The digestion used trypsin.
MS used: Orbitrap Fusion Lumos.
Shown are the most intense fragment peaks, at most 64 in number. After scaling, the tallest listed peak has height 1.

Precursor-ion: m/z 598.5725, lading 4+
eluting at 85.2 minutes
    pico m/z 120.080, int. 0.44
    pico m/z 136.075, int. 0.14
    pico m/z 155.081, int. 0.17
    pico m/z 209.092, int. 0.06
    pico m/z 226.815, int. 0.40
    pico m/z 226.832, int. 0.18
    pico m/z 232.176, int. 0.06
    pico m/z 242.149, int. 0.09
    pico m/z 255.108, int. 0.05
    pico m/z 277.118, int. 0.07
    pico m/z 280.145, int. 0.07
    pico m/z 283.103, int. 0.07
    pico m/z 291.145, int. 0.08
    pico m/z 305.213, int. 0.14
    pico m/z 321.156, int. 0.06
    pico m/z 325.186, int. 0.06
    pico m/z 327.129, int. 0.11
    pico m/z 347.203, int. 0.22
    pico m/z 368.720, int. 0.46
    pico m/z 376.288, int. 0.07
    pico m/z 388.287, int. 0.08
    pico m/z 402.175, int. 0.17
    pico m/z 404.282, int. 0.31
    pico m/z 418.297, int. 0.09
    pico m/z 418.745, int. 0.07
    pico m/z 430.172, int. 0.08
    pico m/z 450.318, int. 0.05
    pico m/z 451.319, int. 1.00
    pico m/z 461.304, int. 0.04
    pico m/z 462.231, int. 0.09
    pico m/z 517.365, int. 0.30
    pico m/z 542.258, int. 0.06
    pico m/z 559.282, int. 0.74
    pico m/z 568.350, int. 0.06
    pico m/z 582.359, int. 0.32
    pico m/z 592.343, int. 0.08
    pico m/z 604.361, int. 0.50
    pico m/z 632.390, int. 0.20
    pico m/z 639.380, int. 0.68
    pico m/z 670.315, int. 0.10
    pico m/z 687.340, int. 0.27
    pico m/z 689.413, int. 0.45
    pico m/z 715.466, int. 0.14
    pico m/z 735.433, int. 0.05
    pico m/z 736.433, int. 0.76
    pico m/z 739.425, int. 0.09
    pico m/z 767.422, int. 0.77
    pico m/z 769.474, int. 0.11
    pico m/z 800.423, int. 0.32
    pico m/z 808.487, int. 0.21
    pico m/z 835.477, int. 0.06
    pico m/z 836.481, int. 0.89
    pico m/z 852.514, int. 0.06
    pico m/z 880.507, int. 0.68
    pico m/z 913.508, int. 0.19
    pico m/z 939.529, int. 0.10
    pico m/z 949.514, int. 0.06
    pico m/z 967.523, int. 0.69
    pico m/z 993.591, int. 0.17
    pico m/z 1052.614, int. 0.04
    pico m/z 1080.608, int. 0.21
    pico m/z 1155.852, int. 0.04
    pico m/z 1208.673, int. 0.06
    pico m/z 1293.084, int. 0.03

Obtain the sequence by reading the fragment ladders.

Precursor (4+) at m/z 598.5725: neutral mass 2390.261 Da.

y ions, from the C-terminus, starting at water plus a proton (19.018):
y1 451.319: +432.301 = K(+304.21)
y2 582.359: +131.040 = M
y3 639.380: +57.021 = G
y4 736.433: +97.053 = P
What remains between the final y ion and the whole peptide (MH+)? 1654.84 = an unread stretch

b series (read from the N-terminus; start 1.007, a proton):
b1 404.282: +403.275 = V with the terminal +304.21
b2 517.365: +113.083 = L/I
b3 632.390: +115.025 = maybe D
b4 689.413: +57.023 = G
b5 836.481: +147.068 = F
b6 967.523: +131.042 = M
b7 1080.608: +113.085 = L/I
b8 1208.673: +128.065 = Q

The complement of y 736.433 lies 447.17 from b 1208.673: an unread stretch

Sequence with mass gaps: [TMTpro]-VL[gap 115.025]GFMLQ[gap 447.17]PGMK[TMTpro]. Each L may be isoleucine.

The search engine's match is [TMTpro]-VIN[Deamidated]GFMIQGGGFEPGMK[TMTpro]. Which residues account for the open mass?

115.025: N[Deamidated], 115.027 by calculation
447.17: GGGFE, 447.175 by calculation
Peptide mass: 2390.262 Da (calculated).

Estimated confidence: 0.99
Annotated peaks: 120.080 immonium F, 155.081 int(PG), 242.149 int(IQ), 277.118 int(FE), 305.213 tag ion, 368.720 y4++, 376.288 a1, 404.282 b1, 451.319 y1, 517.365 b2, 582.359 y2, 632.390 b3, 639.380 y3, 689.413 b4, 736.433 y4, 808.487 a5, 836.481 b5, 939.529 a6, 949.514 b6-H2O, 967.523 b6, 1052.614 a7, 1080.608 b7, 1208.673 b8